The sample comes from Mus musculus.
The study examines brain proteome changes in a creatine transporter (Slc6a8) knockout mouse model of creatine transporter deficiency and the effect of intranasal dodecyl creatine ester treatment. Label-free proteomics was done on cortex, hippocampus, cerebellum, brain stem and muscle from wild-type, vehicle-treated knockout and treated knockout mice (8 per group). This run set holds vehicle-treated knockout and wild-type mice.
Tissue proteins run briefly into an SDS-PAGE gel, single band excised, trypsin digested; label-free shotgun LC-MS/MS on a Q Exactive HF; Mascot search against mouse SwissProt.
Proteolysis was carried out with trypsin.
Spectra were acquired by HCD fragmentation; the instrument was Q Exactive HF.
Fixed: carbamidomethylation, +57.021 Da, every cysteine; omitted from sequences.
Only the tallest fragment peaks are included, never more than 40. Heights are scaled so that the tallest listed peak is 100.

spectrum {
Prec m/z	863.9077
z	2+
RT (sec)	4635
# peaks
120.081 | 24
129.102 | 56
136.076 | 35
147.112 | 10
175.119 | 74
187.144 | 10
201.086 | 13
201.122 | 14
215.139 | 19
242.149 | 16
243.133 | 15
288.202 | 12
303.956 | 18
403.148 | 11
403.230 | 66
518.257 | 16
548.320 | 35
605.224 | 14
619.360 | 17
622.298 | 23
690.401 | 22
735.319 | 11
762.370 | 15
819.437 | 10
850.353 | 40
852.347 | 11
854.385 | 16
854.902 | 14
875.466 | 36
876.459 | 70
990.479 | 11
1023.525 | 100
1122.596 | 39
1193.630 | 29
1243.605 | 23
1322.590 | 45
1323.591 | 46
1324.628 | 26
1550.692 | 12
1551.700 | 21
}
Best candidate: SDAEMAVFGEAAPYLR (firm, 99%)
Chemical formula: C76H115N19O25S | Precursor mass error: -1.4 ppm | Share of listed intensity explained: 47% | Bonds covered: 11 of 15 | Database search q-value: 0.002 | Order not shown by the fragments: S1-E4, P13-Y14
Matched peaks: {"175.119": "y1+", "288.202": "y2+", "548.320": "y4+", "619.360": "y5+", "690.401": "y6+", "819.437": "y7+", "876.459": "y8+", "1023.525": "y9+", "1122.596": "y10+", "1193.630": "y11+", "403.148": "b4+", "605.224": "b6+", "854.902": "p-H2O++", "201.086": "internal AE", "120.081": "imm. F", "136.076": "imm. Y"}